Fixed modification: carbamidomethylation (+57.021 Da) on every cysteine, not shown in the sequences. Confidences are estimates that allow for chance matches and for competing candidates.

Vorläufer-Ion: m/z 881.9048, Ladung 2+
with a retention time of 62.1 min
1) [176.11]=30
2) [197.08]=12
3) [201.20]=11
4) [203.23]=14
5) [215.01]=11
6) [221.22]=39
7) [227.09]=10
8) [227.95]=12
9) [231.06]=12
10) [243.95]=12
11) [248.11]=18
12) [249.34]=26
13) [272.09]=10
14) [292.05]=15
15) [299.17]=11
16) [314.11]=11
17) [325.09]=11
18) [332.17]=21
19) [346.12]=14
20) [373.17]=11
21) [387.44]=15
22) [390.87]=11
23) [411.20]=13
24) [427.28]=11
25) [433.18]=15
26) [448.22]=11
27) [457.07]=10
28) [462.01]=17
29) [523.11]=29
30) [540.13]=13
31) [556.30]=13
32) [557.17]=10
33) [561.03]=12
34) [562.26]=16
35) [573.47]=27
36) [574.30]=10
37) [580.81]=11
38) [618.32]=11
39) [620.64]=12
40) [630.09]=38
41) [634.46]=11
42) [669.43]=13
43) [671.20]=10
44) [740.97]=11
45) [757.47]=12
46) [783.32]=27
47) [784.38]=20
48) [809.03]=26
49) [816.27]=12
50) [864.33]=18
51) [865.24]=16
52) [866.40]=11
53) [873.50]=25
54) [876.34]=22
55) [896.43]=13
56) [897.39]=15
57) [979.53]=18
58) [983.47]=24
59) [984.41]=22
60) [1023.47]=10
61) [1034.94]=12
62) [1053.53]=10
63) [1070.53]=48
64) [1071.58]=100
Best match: FTNSELSSLN[+0.9840]EEYTK
Estimated confidence: low
Close rivals: FTN[+0.9840]SELSSLNEEYTK [low]
Organism: Mus musculus
Observed mass: 1761.795 Da
Ions assigned, assuming the first:
y2 248.11
y3 411.20
y4 540.13
y5 669.43
y7 897.39
y9 1071.58
b2 249.34
b9 979.53
y9-H2O 1053.53
b3-NH3 346.12
b4-NH3 433.18
b5-NH3 562.26
a2 221.22

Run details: Species of origin: Mus musculus. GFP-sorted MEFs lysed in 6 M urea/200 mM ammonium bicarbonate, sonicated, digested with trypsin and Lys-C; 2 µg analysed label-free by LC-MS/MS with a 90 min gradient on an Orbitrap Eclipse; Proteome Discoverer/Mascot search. Conditions of this sample: material: oncogene-expressing (E1A, HRas G12V) mouse embryonic fibroblasts; genotype: Rnf144b knockdown (shRNA); medium: DMEM with 10% FBS. The protease here was trypsin. Instrument used: Orbitrap Eclipse. Fragmentation used: HCD. Fragment tolerance: 0.5 m/z.